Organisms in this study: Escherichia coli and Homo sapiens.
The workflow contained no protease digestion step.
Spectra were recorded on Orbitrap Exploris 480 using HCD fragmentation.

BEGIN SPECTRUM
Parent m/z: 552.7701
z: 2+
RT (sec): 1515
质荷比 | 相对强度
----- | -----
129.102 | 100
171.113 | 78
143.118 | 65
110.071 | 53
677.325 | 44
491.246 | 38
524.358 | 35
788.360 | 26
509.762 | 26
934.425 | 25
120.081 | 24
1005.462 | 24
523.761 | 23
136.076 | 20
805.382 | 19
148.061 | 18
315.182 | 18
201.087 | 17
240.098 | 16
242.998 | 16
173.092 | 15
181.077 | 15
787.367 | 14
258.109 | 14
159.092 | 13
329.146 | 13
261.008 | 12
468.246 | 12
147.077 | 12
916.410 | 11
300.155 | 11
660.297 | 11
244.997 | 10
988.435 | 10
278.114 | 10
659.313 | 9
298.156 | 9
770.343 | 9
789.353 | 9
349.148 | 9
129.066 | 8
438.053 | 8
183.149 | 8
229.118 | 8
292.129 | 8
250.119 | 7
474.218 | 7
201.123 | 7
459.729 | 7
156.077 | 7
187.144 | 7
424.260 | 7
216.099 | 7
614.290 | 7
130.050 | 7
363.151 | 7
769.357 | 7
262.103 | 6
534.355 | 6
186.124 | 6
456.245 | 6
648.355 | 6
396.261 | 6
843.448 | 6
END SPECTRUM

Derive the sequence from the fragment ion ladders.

For precursor m/z 552.7701 and charge 2+: neutral mass 1103.526 Da.

y ladder as read from the C-terminus, with water plus a proton (19.018) as the base:
y1 148.061: +129.043 = E
y2 262.103: +114.042 = N
y3 363.151: +101.048 = T
y4 491.246: +128.095 = K
y5 677.325: +186.079 = W
y6 805.382: +128.057 = Q
y7 934.425: +129.043 = E
y8 1005.462: +71.037 = A
Gap from the last y ion to MH+: 99.07 = V

Beginning at a proton (1.007), read the b ions from the N-terminus:
b2 171.113: +170.106 = a mass that would fit A + V, or G + L/I
b3 300.155: +129.042 = E
b5 614.290: +314.135 = a mass that would fit Q + W

The matching sequence is VAEQWKTNE, which has a calculated mass of 1103.525 Da.

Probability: 99%
Ion assignments: y1 (148.06); y2 (262.10); y3 (363.15); y4 (491.25); y5 (677.33); y6 (805.38); y7 (934.43); y8 (1005.46); b2 (171.11); b3 (300.16); b5 (614.29); y1-18 (130.05); y4-17 (474.22); y5-18 (659.31); y5-17 (660.30); y6-18 (787.37); y6-17 (788.36); y7-18 (916.41); y8-17 (988.44); a2 (143.12); internal-AE-28 (173.09); internal-AE (201.09); internal-TN (216.10); internal-EQ-18 (240.10); internal-EQ (258.11); internal-WK (315.18); internal-AEQ (329.15); Imm-W (159.09)